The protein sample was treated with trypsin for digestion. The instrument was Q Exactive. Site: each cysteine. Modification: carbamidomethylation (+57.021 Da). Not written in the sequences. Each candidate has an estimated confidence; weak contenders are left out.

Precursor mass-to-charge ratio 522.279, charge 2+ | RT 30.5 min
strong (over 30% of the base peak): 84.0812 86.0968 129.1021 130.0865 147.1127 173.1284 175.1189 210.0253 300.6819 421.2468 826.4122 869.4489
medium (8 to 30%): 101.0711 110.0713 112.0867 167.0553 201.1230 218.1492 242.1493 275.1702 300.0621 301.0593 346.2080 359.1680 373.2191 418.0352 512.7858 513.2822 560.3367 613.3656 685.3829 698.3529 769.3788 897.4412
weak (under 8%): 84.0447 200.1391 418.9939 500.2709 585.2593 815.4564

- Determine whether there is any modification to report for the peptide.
  No modifications to list.

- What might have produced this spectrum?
  SDRPELAGAK
ID confidence: 0.99
Alternatives: none in contention

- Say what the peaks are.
  84.0447: Imm-E-H2O; 84.0812: Imm-K-NH3; 86.0968: Imm-L/I; 112.0867: Imm-R-NH3; 129.1021: y1-H2O; 130.0865: y1-NH3; 147.1127: y1; 200.1391: y2-H2O; 201.1230: y2-NH3; 218.1492: y2; 242.1493: internal-LAG; 275.1702: y3; 346.2080: y4; 359.1680: b3; 421.2468: y8^2+; 585.2593: b5; 685.3829: y7; 698.3529: b6; 769.3788: b7; 826.4122: b8; 869.4489: a9; 897.4412: b9

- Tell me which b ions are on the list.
  b3, b5, b6, b7, b8 and b9.

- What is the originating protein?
  LD07532p (wal, Q7KLW5), residues 217 to 226.